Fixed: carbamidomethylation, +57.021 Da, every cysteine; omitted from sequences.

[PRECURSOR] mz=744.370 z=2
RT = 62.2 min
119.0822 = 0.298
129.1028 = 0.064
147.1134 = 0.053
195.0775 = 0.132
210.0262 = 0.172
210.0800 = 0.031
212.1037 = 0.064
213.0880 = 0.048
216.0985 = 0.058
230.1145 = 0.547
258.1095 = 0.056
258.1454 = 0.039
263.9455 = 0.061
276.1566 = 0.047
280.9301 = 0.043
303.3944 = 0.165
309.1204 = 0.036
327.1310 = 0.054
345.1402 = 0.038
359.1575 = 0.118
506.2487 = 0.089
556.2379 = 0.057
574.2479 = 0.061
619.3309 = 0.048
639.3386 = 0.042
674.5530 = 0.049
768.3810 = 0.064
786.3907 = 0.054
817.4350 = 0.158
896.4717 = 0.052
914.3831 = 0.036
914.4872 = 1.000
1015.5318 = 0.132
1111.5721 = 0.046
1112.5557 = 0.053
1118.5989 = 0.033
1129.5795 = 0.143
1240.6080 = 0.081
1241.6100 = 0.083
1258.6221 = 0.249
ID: TQENTPPTLTEEK
ID confidence: very high, 99%
Molecular formula: C62H102N16O26; Explained intensity: 75%; Bonds covered: 9 of 12; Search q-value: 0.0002; From protein: Calcium uniporter protein, mitochondrial (MCU, Q8IQ70); Protein positions: 348-360; Organism: Drosophila melanogaster; Precursor neutral mass: 1486.725 Da
Peak labels: y1-H2O at 129.1028, y1 at 147.1134, b2-H2O at 212.1037, b2-NH3 at 213.0880, int NT at 216.0985, b2 at 230.1145, int QE at 258.1095, y2-H2O at 258.1454, y2 at 276.1566, int ENT-H2O at 327.1310, int ENT at 345.1402, b3 at 359.1575, y4 at 506.2487, b5-H2O at 556.2379, b5 at 574.2479, y5 at 619.3309, int PPTLTE at 639.3386, y7 at 817.4350, y8-H2O at 896.4717, y8 at 914.4872, y9 at 1015.5318, y10-H2O at 1111.5721, y10-NH3 at 1112.5557, y10 at 1129.5795, y11-H2O at 1240.6080, y11-H2O iso1 at 1241.6100, y11 at 1258.6221

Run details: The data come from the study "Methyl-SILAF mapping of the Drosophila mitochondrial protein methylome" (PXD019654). Sampled organism(s): Drosophila melanogaster. The digest was prepared with trypsin. Fragmentation = HCD.